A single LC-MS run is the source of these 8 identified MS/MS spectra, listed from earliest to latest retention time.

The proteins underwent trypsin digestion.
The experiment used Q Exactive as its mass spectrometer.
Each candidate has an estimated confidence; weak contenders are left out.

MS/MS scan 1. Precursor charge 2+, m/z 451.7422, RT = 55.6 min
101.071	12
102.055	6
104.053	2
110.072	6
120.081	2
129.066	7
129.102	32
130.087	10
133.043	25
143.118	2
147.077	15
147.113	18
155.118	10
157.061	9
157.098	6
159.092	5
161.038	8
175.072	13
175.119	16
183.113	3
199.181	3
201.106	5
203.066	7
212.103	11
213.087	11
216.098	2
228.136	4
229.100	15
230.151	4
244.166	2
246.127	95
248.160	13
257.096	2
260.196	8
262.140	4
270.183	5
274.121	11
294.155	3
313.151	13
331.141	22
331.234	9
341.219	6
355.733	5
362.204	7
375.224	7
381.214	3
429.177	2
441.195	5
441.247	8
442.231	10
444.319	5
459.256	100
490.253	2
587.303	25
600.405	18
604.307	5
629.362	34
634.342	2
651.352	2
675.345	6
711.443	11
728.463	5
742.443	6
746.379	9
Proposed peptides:
1. C[Carbamidomethyl]LGIPNTK (prob. 0.99)
Fragment matches: 147.113: y1, 248.160: y2, 362.204: y3, 459.256: y4, 629.362: y6, 742.443: y7, 274.121: b2, 331.141: b3, 129.102: y1-H2O, 130.087: y1-NH3, 230.151: y2-H2O, 441.247: y4-H2O, 442.231: y4-NH3, 133.043: a1, 246.127: a2, 212.103: internal-PN, 216.098: internal-NT, 313.151: internal-PNT

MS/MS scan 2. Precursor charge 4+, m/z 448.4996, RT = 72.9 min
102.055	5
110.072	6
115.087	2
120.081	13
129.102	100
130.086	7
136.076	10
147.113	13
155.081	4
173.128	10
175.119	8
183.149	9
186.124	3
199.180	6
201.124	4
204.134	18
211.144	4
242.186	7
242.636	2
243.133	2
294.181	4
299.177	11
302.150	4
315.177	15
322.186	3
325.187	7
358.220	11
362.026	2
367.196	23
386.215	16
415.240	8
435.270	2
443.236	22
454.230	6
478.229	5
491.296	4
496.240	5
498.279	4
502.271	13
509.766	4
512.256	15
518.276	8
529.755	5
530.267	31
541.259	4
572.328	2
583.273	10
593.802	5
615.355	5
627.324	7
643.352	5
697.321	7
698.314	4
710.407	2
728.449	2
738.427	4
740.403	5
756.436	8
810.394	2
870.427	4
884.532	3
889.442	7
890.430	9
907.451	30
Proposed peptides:
1. RTGAGSLLKPLNSEYGK (prob. 0.99)
Fragment matches: 147.113: y1, 204.134: y2, 367.196: y3, 496.240: y4, 583.273: y5, 697.321: y6, 810.394: y7, 907.451: y8, 454.230: y8++, 518.276: y9++, 315.177: b3, 386.215: b4, 443.236: b5, 530.267: b6, 643.352: b7, 756.436: b8, 884.532: b9, 491.296: b10++, 129.102: y1-H2O, 130.086: y1-NH3, 186.124: y2-H2O, 478.229: y4-H2O, 889.442: y8-H2O, 890.430: y8-NH3, 509.766: y9-NH3++, 512.256: b6-H2O, 738.427: b8-H2O, 358.220: a4, 415.240: a5, 502.271: a6, 615.355: a7, 173.128: internal-SL-CO, 183.149: internal-PL-CO, 201.124: internal-SL, 211.144: internal-PL, 242.186: internal-LK, 325.187: internal-PLN, 541.259: internal-PLNSE, 102.055: imm. E, 136.076: imm. Y

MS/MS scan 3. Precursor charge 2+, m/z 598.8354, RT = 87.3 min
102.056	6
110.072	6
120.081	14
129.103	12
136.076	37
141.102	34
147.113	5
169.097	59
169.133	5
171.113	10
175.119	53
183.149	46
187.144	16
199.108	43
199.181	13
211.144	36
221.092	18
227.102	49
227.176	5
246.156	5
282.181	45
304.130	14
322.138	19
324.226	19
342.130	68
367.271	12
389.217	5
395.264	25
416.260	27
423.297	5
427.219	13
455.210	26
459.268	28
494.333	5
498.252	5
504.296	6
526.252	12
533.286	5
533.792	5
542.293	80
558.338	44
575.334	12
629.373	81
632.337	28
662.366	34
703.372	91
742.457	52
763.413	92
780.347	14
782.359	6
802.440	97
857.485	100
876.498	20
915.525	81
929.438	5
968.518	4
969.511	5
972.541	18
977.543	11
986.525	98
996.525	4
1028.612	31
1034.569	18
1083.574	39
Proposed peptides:
1. IPEDLAVNVAR (prob. 0.99)
Fragment matches: 175.119: y1, 246.156: y2, 459.268: y4, 558.338: y5, 629.373: y6, 742.457: y7, 857.485: y8, 986.525: y9, 1083.574: y10, 542.293: y10++, 211.144: b2, 455.210: b4, 968.518: y9-H2O, 533.286: y10-H2O++, 183.149: a2, 427.219: a4, 342.130: internal-PED, 526.252: internal-PEDLA, 102.056: imm. E, 533.792: y10-H2O++ M+1
Probably mixed in: APILVATDVAAR, charge 2, m/z 598.85; its peaks: 169.097: b2, 282.181: b3, 395.264: b4, 416.260: y4, 494.333: b5, 632.337: y6, 703.372: y7, 802.440: y8, 915.525: y9, 1028.612: y10

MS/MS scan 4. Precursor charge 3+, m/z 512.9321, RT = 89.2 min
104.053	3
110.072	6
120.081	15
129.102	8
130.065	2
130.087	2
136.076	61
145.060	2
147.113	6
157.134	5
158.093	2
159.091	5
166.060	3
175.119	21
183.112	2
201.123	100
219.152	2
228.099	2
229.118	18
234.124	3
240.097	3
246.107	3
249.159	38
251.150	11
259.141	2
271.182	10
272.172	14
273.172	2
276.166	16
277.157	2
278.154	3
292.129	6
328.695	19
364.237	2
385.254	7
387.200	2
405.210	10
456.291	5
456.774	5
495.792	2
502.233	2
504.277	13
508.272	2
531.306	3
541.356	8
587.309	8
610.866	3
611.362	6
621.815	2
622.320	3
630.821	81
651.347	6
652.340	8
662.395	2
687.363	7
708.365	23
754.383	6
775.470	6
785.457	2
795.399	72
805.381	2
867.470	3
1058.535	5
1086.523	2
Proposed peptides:
1. YISGTMLDDRPIR (prob. 0.99)
Fragment matches: 175.119: y1, 385.254: y3, 541.356: y4, 271.182: y4++, 328.695: y5++, 508.272: y8++, 587.309: y10++, 630.821: y11++, 687.363: y12++, 277.157: b2, 158.093: y1-NH3, 754.383: y6-NH3, 867.470: y7-NH3, 621.815: y11-H2O++, 259.141: b2-H2O, 249.159: a2, 145.060: internal-SG, 183.112: internal-IS-H2O, 201.123: internal-IS, 228.099: internal-SGT-H2O, 229.118: internal-LD, 246.107: internal-SGT, 104.053: imm. M, 136.076: imm. Y, 622.320: y11-H2O++ M+1

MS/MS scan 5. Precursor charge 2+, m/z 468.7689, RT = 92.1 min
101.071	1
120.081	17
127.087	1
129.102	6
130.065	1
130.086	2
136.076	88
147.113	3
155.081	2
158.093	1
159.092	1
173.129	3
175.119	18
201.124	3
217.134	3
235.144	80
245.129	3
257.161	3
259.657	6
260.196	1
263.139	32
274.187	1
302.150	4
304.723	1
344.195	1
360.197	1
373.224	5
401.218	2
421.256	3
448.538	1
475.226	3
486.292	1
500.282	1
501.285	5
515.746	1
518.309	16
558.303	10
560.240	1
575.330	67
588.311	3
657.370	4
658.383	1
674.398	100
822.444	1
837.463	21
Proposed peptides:
1. VYVGPFVR (prob. 0.99)
Fragment matches: 175.119: y1, 274.187: y2, 421.256: y3, 518.309: y4, 259.657: y4++, 575.330: y5, 674.398: y6, 837.463: y7, 263.139: b2, 158.093: y1-NH3, 257.161: y2-NH3, 501.285: y4-NH3, 558.303: y5-NH3, 657.370: y6-NH3, 245.129: b2-H2O, 344.195: b3-H2O, 401.218: b4-H2O, 235.144: a2, 127.087: internal-GP-CO, 155.081: internal-GP, 302.150: internal-GPF, 120.081: imm. F, 136.076: imm. Y

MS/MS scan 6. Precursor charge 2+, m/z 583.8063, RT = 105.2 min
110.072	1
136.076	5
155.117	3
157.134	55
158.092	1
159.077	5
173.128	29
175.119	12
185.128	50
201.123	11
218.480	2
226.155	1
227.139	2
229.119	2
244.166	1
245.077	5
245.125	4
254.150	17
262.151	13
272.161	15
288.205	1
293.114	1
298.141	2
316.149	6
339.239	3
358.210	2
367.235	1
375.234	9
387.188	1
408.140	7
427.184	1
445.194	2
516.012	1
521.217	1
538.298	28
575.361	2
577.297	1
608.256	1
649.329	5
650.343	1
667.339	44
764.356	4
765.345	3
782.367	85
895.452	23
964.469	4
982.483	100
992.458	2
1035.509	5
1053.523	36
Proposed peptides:
1. LASLDEYISR (prob. 0.99)
Fragment matches: 175.119: y1, 262.151: y2, 375.234: y3, 538.298: y4, 667.339: y5, 782.367: y6, 895.452: y7, 982.483: y8, 1053.523: y9, 185.128: b2, 272.161: b3, 158.092: y1-NH3, 245.125: y2-NH3, 358.210: y3-NH3, 649.329: y5-H2O, 764.356: y6-H2O, 765.345: y6-NH3, 964.469: y8-H2O, 1035.509: y9-H2O, 254.150: b3-H2O, 367.235: b4-H2O, 157.134: a2, 244.166: a3, 159.077: internal-AS, 173.128: internal-SL-CO, 201.123: internal-SL, 229.119: internal-LD, 245.077: internal-DE, 293.114: internal-EY, 298.141: internal-SLD-H2O, 316.149: internal-SLD, 387.188: internal-ASLD, 408.140: internal-DEY, 445.194: internal-SLDE, 136.076: imm. Y

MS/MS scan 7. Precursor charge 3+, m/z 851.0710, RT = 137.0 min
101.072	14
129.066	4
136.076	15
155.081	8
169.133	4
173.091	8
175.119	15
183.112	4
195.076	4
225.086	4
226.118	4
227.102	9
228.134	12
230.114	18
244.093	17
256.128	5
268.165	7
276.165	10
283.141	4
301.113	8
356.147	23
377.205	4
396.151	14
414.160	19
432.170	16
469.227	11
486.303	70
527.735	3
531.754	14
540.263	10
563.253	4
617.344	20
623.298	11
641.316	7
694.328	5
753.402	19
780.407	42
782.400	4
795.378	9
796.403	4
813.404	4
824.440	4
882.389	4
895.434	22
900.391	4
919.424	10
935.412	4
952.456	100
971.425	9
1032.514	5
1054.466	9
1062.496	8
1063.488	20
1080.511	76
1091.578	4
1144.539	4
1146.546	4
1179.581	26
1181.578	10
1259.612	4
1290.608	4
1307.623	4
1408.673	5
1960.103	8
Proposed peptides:
1. AGDSTPEELATATQVQGDYMPITR (prob. 0.99)
Fragment matches: 175.119: y1, 276.165: y2, 486.303: y4, 617.344: y5, 780.407: y6, 895.434: y7, 952.456: y8, 1080.511: y9, 1179.581: y10, 1408.673: y12, 129.066: b2, 244.093: b3, 432.170: b5, 900.391: b9, 971.425: b10, 1062.496: y9-H2O, 1063.488: y9-NH3, 531.754: y9-H2O++, 1290.608: y11-NH3, 414.160: b5-H2O, 882.389: b9-H2O, 1054.466: b11-H2O, 101.072: a2, 155.081: internal-AT-H2O, 173.091: internal-AT, 227.102: internal-PE, 228.134: internal-QV, 230.114: internal-TQ, 301.113: internal-QGD, 356.147: internal-PEE, 469.227: internal-PEEL, 540.263: internal-PEELA, 641.316: internal-PEELAT, 136.076: imm. Y

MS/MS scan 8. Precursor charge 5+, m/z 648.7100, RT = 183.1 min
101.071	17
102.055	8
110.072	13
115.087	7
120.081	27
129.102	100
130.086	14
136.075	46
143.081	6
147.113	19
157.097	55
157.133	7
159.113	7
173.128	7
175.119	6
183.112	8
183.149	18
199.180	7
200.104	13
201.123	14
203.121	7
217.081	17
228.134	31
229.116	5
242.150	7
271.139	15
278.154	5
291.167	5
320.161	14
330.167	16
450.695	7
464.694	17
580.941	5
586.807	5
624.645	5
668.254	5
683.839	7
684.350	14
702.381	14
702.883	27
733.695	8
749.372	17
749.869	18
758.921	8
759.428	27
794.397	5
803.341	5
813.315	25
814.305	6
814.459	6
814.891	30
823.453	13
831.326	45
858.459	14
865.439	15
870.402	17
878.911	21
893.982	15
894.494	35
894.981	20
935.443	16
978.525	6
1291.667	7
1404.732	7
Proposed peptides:
1. ENAHTDYPITDLLQMMGHASRPLQDNSGK (prob. 0.90)
Fragment matches: 147.113: y1, 291.167: y3, 586.807: y11++, 683.839: y13++, 749.372: y14++, 814.891: y15++, 878.911: y16++, 935.443: y17++, 733.695: y20+++, 668.254: b6, 831.326: b7, 464.694: b8++, 129.102: y1-H2O, 130.086: y1-NH3, 1291.667: y12-H2O, 870.402: y16-NH3++, 813.315: b7-H2O, 814.305: b7-NH3, 102.055: a1, 330.167: internal-ITD, 101.071: imm. Q, 110.072: imm. H, 136.075: imm. Y, 749.869: y14++ M+1